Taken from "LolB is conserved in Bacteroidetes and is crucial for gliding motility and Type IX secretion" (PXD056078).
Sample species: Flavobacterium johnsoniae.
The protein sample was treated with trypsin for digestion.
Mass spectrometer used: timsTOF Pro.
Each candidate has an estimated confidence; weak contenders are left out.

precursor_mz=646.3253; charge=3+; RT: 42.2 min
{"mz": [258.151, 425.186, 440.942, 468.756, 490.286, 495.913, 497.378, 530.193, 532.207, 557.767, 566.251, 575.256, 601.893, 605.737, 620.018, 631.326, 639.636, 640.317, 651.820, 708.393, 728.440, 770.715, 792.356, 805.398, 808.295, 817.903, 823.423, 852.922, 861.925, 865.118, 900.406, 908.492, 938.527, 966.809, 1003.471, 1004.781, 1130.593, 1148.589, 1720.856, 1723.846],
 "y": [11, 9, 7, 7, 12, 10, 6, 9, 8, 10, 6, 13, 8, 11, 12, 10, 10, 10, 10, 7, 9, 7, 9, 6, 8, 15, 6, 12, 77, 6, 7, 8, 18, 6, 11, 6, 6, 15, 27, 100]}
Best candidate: TIAEDKMPDLN[+0.9840]AFTIEK (90%)
Mods: deamidation on N11; Chemical formula: C85H137N19O30S; Intensity explained: 31%; Cleavages seen: 7 of 16; Source protein: Large ribosomal subunit protein uL11 (rplK, A5FIK2); Position in protein: 107-123; Species: Flavobacterium johnsoniae; Precursor neutral mass: 1935.954 Da; Residues whose order the peaks leave open: T1-I2, A3-K6, P8-D9, A12-F13, T14-K17
Fragment assignments:
| m/z | ion |
|---|---|
| 490.286 | y4 |
| 708.393 | y6 |
| 823.423 | y7 |
| 468.756 | y8++ |
| 1148.589 | y10 |
| 640.317 | y11++ |
| 861.925 | y15++ |
| 557.767 | b10++ |
| 805.398 | y7-H2O |
| 1130.593 | y10-H2O |
| 852.922 | y15-H2O++ |